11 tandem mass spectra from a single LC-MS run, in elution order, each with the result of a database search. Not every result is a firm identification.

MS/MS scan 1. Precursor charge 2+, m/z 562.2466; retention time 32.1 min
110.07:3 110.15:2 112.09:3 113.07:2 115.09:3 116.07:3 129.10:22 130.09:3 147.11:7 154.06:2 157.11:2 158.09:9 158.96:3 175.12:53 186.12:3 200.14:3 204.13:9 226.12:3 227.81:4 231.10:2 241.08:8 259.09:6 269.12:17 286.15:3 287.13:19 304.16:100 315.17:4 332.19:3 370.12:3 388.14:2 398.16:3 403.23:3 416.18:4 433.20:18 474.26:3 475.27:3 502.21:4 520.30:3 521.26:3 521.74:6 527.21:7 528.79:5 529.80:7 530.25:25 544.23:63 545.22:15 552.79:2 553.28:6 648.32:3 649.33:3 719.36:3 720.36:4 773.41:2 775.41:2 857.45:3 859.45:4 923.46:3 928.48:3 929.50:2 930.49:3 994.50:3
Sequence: no reliable match
Measured neutral mass: 1122.479 Da

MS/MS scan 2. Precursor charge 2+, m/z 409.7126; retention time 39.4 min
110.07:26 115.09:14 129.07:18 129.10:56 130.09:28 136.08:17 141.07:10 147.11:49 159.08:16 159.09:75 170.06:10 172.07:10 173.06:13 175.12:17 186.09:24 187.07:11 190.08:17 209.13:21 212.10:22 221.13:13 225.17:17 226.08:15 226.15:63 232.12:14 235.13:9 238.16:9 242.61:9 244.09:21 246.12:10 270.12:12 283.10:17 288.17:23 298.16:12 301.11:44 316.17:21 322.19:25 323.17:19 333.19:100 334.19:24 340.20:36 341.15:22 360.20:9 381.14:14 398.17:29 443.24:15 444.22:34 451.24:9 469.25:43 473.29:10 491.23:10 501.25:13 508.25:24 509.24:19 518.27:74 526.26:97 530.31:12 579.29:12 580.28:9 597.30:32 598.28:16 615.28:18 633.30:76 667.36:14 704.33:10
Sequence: none found
Measured neutral mass: 817.411 Da
Some peaks fit a peptide that may have been co-isolated: KPNEGADGQWK (3+), giving y1 147.11, b2 226.15, y2 333.19, b3 340.20, y4 518.27, b5 526.26, b6 597.30, y5 633.30, y6 704.33

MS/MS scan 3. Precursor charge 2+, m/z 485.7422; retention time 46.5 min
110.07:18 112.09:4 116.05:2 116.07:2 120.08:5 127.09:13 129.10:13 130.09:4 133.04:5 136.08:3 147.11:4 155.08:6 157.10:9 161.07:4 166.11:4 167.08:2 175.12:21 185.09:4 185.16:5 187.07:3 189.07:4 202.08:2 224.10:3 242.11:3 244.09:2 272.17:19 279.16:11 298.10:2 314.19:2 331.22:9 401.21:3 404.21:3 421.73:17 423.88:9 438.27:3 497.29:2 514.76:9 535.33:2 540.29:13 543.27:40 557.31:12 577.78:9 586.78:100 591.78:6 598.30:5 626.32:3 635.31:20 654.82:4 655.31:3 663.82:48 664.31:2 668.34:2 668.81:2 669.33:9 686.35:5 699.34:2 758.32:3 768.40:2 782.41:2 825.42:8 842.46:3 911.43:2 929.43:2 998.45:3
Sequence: IVC[Carbamidomethyl]PNDPR
ID confidence: uncertain
Could also be: n/a
Measured neutral mass: 969.470 Da
Fragment annotation:
| m/z | ion |
|---|---|
| 112.09 | immonium R-NH3 |
| 133.04 | immonium C(cam) |
| 175.12 | y1 |
| 185.16 | a2 |
| 272.17 | y2 |
| 598.30 | y5 |
| 758.32 | y6 |

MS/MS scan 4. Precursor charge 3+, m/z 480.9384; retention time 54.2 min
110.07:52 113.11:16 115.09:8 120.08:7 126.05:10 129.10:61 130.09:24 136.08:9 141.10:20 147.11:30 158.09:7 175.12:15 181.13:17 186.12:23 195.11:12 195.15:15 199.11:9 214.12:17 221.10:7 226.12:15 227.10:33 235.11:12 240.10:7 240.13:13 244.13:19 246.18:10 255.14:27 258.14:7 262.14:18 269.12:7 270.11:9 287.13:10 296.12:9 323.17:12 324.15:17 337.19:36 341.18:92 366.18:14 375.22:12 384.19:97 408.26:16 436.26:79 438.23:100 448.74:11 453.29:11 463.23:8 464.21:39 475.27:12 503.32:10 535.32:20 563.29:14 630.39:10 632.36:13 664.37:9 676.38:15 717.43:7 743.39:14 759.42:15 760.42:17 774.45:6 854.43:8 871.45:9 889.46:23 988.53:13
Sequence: no reliable match
Measured neutral mass: 1439.793 Da

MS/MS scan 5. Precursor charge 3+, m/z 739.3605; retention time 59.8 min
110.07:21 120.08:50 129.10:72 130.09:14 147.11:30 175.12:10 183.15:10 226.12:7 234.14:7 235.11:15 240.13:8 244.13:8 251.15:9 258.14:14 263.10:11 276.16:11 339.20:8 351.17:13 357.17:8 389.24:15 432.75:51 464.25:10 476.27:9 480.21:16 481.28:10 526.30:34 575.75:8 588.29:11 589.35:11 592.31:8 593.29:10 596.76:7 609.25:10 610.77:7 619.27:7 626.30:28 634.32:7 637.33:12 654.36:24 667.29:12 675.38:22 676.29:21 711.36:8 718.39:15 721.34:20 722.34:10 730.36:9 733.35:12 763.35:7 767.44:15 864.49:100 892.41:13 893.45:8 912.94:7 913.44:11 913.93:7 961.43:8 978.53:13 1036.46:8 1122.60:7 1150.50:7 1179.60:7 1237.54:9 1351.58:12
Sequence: no peptide assigned
Measured neutral mass: 2215.060 Da

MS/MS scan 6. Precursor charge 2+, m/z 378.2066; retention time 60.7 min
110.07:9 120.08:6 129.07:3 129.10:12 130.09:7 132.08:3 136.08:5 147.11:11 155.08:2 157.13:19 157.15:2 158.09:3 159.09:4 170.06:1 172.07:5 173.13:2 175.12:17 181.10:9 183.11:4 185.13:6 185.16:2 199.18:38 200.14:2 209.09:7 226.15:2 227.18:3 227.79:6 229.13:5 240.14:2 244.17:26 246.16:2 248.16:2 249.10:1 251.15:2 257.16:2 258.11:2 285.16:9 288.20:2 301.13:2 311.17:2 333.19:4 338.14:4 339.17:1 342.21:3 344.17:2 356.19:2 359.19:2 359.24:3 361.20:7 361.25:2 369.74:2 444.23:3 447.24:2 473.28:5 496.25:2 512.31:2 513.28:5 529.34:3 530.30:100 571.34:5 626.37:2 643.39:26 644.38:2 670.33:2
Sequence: [Gln->pyro-Glu]-QDGLLAR
ID confidence: probable
Could also be: n/a
Monoisotopic mass: 754.3974 Da
Taxon: Mus musculus
Measured neutral mass: 754.399 Da
Residues the ladder does not order: G3-L4
Fragment annotation:
| m/z | ion |
|---|---|
| 158.09 | y1-NH3 |
| 175.12 | y1 |
| 229.13 | y2-NH3 |
| 246.16 | y2 |
| 342.21 | y3-NH3 |
| 359.24 | y3 |
| 512.31 | y5-NH3 |
| 529.34 | y5 |
| 626.37 | y6-H2O |
| 644.38 | y6 |

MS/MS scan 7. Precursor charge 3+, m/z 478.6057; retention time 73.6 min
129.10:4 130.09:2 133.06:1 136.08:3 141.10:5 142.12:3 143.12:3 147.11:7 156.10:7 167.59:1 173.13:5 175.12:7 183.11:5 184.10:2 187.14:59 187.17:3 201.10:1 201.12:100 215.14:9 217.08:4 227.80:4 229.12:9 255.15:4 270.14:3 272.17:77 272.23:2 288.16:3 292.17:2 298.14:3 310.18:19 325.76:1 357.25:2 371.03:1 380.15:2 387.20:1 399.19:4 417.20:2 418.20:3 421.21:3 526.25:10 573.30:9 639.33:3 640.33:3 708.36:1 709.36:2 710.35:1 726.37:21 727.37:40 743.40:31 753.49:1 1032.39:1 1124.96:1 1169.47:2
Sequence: no reliable match
Measured neutral mass: 1432.795 Da

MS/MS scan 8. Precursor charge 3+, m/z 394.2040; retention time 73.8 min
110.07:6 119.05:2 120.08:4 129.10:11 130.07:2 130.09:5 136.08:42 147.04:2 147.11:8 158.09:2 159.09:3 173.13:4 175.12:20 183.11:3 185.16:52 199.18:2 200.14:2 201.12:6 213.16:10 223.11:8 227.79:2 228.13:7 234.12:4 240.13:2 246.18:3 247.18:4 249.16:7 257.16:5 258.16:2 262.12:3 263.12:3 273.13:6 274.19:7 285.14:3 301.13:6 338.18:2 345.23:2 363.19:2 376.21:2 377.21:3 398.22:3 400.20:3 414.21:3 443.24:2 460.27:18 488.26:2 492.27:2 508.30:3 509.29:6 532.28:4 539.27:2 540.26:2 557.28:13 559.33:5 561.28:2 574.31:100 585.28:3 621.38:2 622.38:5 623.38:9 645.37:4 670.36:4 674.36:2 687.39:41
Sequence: EGVSYLHFTK
ID confidence: outside chance
Could also be: n/a
Measured neutral mass: 1179.590 Da
Fragment annotation:
| m/z | ion |
|---|---|
| 110.07 | immonium H |
| 120.08 | immonium F |
| 129.10 | y1-H2O |
| 130.09 | y1-NH3 |
| 136.08 | immonium Y |
| 147.11 | y1 |
| 532.28 | y4 |
| 645.37 | y5 |

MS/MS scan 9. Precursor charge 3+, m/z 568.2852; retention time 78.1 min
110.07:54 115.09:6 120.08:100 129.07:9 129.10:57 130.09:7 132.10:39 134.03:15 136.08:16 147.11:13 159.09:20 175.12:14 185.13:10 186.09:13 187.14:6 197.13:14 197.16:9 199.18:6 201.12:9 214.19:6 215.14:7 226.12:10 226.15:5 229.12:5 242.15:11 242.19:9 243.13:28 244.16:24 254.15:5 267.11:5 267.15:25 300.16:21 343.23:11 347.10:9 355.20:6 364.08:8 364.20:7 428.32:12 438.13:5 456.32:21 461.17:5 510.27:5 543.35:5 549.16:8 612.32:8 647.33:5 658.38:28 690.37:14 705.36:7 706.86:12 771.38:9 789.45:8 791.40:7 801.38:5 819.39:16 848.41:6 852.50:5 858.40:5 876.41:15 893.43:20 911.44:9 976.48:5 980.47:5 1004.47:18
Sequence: unknown
Measured neutral mass: 1701.834 Da

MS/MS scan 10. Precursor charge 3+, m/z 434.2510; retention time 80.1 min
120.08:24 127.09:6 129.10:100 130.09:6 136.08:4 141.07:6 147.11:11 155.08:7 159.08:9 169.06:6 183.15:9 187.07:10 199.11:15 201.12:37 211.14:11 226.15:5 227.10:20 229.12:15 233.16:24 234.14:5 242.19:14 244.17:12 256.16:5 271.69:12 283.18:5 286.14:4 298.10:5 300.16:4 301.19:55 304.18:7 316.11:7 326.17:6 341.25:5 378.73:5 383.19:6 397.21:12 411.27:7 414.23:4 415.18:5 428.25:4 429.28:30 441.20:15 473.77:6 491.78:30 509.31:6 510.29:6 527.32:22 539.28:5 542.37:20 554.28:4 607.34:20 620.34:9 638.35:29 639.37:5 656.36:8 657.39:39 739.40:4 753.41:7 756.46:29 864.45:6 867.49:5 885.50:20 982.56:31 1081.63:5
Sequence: not identified
Measured neutral mass: 1299.731 Da
Some peaks fit a peptide that may have been co-isolated: VEGEIKVPEVDIKGPK (4+), giving y1 147.11, b2 229.12, y2 244.17, b3 286.14, y3 301.19, b4 415.18, y4 429.28, y5 542.37, b6 656.36, y6 657.39, y7 756.46, y8 885.50, y9 982.56, y10 1081.63

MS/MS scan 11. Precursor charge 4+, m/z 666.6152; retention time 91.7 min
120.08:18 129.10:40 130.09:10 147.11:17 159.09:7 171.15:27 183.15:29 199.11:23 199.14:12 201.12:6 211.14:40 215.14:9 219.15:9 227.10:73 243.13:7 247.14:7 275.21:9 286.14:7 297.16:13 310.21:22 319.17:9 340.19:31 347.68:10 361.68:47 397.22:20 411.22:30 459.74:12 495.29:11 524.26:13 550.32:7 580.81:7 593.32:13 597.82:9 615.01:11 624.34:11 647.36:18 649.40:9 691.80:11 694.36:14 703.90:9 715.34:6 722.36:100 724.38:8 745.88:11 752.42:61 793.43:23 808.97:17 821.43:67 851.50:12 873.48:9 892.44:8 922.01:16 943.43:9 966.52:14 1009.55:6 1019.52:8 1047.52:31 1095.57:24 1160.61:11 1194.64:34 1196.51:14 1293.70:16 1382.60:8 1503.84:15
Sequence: no peptide assigned
Measured neutral mass: 2662.432 Da

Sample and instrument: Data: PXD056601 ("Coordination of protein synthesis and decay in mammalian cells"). Organism(s): Mus musculus. The protease here was trypsin. Acquisition details: instrument Orbitrap Exploris 480, fragmentation HCD.